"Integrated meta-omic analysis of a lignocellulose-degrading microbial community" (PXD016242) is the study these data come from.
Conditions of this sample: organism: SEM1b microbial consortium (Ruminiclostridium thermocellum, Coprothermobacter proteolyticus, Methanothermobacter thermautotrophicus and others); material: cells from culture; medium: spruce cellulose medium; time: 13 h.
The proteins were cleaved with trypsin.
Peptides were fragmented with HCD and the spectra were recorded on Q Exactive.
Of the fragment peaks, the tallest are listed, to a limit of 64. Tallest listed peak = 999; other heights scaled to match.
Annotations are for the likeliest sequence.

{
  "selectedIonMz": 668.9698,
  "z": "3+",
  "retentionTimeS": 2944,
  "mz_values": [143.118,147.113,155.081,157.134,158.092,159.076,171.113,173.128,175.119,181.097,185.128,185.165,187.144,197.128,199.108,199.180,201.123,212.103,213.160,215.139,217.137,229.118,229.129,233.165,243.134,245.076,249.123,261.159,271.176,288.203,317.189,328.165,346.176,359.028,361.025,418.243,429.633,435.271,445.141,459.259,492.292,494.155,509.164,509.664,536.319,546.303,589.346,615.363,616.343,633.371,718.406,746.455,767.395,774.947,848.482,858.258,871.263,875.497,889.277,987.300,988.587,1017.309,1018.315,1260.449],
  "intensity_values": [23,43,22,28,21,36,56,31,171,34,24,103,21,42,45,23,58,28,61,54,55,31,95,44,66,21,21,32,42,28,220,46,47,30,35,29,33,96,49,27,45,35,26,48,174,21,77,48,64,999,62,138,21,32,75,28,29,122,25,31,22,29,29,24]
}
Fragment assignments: 633.371 [y5], 317.189 [y5(2+)], 536.319 [y4], 175.119 [y1], 746.455 [y6], 875.497 [y7], 435.271 [y3], 243.134 [int EL], 616.343 [y5-NH3], 171.113 [int PT-CO], 215.139 [int EL-CO], 615.363 [y5-H2O], 346.176 [int PTF], 328.165 [int PTF-H2O], 199.108 [int PT], 233.165 [int FL-CO], 271.176 [y2-NH3], 159.076 [b2], 181.097 [int PT-H2O], 261.159 [int FL], 1018.315 [b10 M+1], 1017.309 [b10], 418.243 [y3-NH3], 288.203 [y2], 212.103 [b3-H2O], 459.259 [int IPTF], 988.587 [y8], 158.092 [y1-NH3], 249.123 [int TF]
Best candidate: ASASQFGADELEIPTFLR and an iron(III) ion in place of three protons (+52.911 Da), position not fixed by the fragments
Chance of being right: 0.90
Precursor neutral mass: 2003.888 Da